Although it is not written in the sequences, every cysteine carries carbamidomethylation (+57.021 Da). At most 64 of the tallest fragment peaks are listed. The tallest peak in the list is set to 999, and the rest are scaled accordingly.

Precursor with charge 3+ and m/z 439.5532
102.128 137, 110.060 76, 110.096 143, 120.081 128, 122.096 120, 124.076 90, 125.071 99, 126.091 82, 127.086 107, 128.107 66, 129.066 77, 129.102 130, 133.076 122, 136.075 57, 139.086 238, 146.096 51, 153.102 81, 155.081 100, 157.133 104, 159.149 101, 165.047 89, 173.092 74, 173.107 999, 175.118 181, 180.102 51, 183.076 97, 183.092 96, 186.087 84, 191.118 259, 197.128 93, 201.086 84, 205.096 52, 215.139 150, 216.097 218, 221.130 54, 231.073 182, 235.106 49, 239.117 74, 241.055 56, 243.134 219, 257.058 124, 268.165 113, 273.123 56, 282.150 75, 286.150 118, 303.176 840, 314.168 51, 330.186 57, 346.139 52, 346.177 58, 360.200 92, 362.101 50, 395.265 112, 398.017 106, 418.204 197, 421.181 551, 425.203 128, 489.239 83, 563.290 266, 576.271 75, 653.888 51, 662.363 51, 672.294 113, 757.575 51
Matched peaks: a(2) 173.092; y(1) 175.118; b(2)-H2O 183.076; b(2) 201.086; y(2)-NH3 286.150; y(2) 303.176; b(3) 314.168; y(3) 418.204; b(4)-H2O 425.203; y(4) 489.239; y(5) 576.271
Possible peptides:
1. EAIEIANSADQR (very high, 99%)
PTMs: none
Chemical formula: C53H89N17O22
Monoisotopic mass: 1315.6368 Da
Mass error: +0.7 ppm
Matched intensity: 22%
Bond coverage: 7 of 11
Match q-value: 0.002
Source protein: Hsp70 family ATPase (DASC09_040250, A0AAV5QP65)
Position in protein: 551-562
Precursor neutral mass: 1315.638 Da

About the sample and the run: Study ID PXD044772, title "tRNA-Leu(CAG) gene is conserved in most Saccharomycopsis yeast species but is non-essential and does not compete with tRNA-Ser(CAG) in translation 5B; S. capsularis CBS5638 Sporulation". The origin of the sample is Saccharomycopsis capsularis. Sample details: strain: CBS5638; material: cells; treatment: sporulation; time: 24 days; medium: YM agar. Digestion was done with trypsin. Measured on Q Exactive. Fragments with a clear isotope pattern were recalculated as singly charged ions.